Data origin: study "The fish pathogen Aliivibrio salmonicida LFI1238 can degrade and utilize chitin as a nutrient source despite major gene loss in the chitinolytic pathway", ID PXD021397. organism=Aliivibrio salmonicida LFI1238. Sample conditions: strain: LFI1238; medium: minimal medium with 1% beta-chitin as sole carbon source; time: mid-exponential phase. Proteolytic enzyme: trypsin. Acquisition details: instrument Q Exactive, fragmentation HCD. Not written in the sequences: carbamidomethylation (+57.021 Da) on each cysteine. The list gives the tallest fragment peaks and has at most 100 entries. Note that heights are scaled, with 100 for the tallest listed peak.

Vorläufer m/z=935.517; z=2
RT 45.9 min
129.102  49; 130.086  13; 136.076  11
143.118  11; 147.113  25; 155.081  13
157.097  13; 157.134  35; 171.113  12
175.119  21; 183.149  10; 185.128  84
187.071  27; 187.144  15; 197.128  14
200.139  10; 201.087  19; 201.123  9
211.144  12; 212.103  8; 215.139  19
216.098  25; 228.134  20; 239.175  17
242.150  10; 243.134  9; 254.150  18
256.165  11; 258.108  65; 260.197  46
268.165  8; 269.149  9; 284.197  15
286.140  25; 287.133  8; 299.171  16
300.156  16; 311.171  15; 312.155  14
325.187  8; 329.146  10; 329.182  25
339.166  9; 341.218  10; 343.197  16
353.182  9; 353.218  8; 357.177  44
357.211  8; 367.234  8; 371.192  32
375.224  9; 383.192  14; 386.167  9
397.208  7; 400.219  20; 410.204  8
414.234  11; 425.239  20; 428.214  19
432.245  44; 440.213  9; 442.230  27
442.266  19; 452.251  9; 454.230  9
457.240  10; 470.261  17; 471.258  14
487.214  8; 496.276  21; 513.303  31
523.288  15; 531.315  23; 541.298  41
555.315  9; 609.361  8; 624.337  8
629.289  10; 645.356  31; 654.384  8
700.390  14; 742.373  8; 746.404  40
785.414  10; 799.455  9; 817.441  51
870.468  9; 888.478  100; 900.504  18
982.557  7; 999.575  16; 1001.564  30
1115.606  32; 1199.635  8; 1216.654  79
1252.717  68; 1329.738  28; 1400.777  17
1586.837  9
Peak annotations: 147.11 y1, 260.20 y2, 375.22 y3, 432.25 y4, 531.32 y5, 645.36 y6, 746.40 y7, 817.44 y8, 888.48 y9, 1001.56 y10, 1115.61 y11, 1216.65 y12, 1329.74 y13, 1400.78 y14, 1586.84 y16, 185.13 b2, 284.20 b3, 341.22 b4, 470.26 b5, 541.30 b6, 654.38 b7, 982.56 b10, 129.10 y1-H2O, 130.09 y1-NH3, 357.21 y3-H2O, 414.23 y4-H2O, 513.30 y5-H2O, 870.47 y9-H2O, 1199.64 y12-NH3, 785.41 y16-NH3++, 452.25 b5-H2O, 523.29 b6-H2O, 157.13 a2, 442.27 a5, 143.12 int(AV-CO), 157.10 int(VG), 171.11 int(AV), 187.07 int(GE), 187.14 int(IT-CO), 197.13 int(IT-H2O), 200.14 int(NI-CO), 201.09 int(EA), 215.14 int(IT), 216.10 int(TN), 228.13 int(NI), 256.17 int(IAA), 258.11 int(GEA), 286.14 int(VGE), 287.13 int(ATN), 299.17 int(NIA), 311.17 int(ITN-H2O), 329.18 int(ITN), 357.18 int(AVGE), 371.19 int(GEAI), 386.17 int(NVGD), 400.22 int(AITN)
Best candidate: LAVGEAITNIAATNVGDIK
ID confidence: 99%
Alternatives: none found
PTMs: none
Protein's organism: Aliivibrio salmonicida